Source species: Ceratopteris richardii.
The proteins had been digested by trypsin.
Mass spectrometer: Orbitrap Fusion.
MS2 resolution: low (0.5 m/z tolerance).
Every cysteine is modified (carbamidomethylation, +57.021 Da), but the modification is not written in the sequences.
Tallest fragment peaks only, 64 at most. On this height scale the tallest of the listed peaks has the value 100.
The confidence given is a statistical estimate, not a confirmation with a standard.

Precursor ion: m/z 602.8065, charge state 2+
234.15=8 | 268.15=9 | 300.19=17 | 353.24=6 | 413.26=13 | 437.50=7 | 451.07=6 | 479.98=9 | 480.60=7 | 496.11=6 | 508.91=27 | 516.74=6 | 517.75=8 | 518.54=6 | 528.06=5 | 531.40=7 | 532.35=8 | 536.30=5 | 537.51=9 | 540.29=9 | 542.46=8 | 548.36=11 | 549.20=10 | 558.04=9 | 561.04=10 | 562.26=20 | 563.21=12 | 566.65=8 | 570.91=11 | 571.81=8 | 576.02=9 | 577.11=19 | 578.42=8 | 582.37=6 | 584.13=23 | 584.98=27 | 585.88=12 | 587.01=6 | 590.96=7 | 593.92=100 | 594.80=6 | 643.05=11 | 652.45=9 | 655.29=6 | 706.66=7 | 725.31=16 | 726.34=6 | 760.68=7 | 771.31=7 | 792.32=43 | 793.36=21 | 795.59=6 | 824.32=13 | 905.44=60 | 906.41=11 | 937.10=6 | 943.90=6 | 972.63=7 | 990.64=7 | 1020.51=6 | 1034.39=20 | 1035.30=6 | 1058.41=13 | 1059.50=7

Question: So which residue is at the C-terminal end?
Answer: K = lysine.

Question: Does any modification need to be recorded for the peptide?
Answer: None to report.

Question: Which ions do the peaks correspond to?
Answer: 593.92 (p-H2O 2+) | 905.44 (y_8) | 792.32 (y_7) | 793.36 (y_7 isotope) | 1034.39 (y_9) | 300.19 (b_3) | 413.26 (b_4) | 1058.41 (b_10) | 906.41 (y_8 isotope) | 549.20 (y_5) | 234.15 (y_2) | 517.75 (y_9 2+) | 771.31 (b_7) | 1059.50 (b_10 isotope) | 1035.30 (y_9 isotope)

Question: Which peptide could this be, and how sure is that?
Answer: GLELDQDSLSK (0.99)

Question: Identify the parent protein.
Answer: Peptidase M16C associated domain-containing protein (KP509_22G008200, A0A8T2S2I4), residues 977 to 987 (other genes whose proteins hold it: 5).

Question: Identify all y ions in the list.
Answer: y2, y5, y7, y8 and y9.

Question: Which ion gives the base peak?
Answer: Assignment for m/z 593.92: p-H2O 2+, i.e. the whole peptide after loss of water.